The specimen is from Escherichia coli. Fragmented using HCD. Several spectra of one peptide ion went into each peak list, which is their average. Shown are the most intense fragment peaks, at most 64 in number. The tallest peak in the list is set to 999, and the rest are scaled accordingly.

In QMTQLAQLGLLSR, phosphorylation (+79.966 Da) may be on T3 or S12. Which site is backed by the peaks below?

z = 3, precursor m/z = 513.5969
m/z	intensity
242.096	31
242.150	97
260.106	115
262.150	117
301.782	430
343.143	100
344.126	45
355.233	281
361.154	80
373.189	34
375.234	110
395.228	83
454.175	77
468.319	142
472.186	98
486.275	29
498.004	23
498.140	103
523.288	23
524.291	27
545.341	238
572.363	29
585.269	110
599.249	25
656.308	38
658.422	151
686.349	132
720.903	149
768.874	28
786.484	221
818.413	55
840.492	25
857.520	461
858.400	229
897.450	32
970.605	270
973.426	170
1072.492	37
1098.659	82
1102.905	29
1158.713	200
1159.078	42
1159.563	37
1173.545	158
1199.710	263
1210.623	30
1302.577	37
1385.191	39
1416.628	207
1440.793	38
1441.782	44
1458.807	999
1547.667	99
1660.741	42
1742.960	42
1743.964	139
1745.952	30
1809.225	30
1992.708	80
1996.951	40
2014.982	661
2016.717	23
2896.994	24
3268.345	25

Ion evidence (y5 at 545.341, y8 at 857.520 and y9 at 970.605) fits T3, not S12. Result: site T3, QMT(+79.97)QLAQLGLLSR.

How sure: 0.99
Matched peaks:
262.150,y2
375.234,y3
545.341,y5
658.422,y6
786.484,y7
857.520,y8
970.605,y9
1098.659,y10
260.106,b2
840.492,y8-NH3
242.096,b2-H2O
343.143,b3-H3PO4